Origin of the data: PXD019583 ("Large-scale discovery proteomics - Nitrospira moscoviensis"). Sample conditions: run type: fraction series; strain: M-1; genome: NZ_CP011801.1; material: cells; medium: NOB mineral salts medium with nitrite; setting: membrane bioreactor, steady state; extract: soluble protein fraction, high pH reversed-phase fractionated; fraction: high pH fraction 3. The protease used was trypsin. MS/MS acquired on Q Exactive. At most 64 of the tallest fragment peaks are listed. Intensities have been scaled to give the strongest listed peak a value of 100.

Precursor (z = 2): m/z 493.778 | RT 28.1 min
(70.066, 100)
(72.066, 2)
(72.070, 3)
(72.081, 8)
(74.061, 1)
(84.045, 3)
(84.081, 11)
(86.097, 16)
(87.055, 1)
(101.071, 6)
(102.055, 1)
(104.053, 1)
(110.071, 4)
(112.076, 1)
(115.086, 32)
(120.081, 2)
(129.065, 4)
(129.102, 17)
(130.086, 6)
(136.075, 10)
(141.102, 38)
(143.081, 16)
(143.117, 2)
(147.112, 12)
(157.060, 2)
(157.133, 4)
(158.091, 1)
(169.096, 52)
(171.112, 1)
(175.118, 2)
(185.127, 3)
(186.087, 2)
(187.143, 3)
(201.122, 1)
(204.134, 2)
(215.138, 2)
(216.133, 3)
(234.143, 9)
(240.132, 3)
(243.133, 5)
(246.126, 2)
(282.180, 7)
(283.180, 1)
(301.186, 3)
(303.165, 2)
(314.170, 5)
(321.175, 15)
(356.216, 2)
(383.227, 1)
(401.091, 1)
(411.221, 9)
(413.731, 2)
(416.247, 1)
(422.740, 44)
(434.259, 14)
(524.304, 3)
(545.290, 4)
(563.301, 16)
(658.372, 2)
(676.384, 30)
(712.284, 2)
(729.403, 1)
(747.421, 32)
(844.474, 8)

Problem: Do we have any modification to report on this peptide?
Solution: No, none to report.

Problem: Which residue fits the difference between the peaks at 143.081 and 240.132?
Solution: The gap comes to 97.051. The residue that fits is proline (P), residue mass 97.053.

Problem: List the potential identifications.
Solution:
#1 AAPAIELSSK 0.99

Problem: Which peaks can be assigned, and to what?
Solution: 147.11 -> y1, 234.14 -> y2, 321.18 -> y3, 434.26 -> y4, 563.30 -> y5, 676.38 -> y6, 747.42 -> y7, 844.47 -> y8, 422.74 -> y8++, 143.08 -> b2, 240.13 -> b3, 129.10 -> y1-H2O, 130.09 -> y1-NH3, 216.13 -> y2-H2O, 303.17 -> y3-H2O, 416.25 -> y4-H2O, 545.29 -> y5-H2O, 658.37 -> y6-H2O, 413.73 -> y8-H2O++, 115.09 -> a2, 141.10 -> int. AP-CO, 157.13 -> int. AI-CO, 169.10 -> int. AP, 185.13 -> int. AI, 201.12 -> int. LS, 215.14 -> int. IE-CO, 243.13 -> int. IE, 282.18 -> int. PAI, 314.17 -> int. AIE, 356.22 -> int. IEL, 411.22 -> int. PAIE, 524.30 -> int. PAIEL, 70.07 -> imm. P, 84.05 -> imm. E-H2O, 84.08 -> imm. K-NH3, 86.10 -> imm. L/I, 102.06 -> imm. E

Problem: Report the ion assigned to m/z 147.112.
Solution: The ion y1 accounts for m/z 147.112: the last residue (K), charge 1+.

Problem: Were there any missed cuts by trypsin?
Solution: Zero missed sites.